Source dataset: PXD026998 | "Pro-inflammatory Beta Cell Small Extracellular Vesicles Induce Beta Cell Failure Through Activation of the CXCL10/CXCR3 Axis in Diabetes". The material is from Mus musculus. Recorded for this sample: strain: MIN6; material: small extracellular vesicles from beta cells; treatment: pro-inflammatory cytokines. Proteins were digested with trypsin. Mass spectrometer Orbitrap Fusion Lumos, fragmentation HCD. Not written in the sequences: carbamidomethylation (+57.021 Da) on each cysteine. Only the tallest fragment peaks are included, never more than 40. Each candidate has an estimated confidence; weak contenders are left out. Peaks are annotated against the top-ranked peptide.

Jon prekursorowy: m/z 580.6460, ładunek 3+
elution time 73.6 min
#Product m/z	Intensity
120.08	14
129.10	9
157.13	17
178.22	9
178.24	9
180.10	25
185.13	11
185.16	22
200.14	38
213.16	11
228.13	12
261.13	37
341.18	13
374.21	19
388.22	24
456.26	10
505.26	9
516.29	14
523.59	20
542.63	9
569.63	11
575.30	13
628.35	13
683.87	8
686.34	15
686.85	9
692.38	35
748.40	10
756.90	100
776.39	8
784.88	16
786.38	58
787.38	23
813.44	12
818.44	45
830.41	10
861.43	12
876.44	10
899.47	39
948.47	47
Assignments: y10++ at 628.35, y11++ +Q at 692.38, y12++ +E at 756.90, y13++ +L at 813.44, y13+++ at 542.63, b2 +NL at 228.13, y11-NH3++ at 683.87, a2 at 200.14, immonium F at 120.08
Rank 1: NLEQVLREEGHFLR (90%)
Modifications: none | Chemical formula: C76H122N24O23 | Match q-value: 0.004 | Protein match: E3 ubiquitin-protein ligase RNF213 (Rnf213, E9Q555) | Residues: 4142-4155 | Taxon: Mus musculus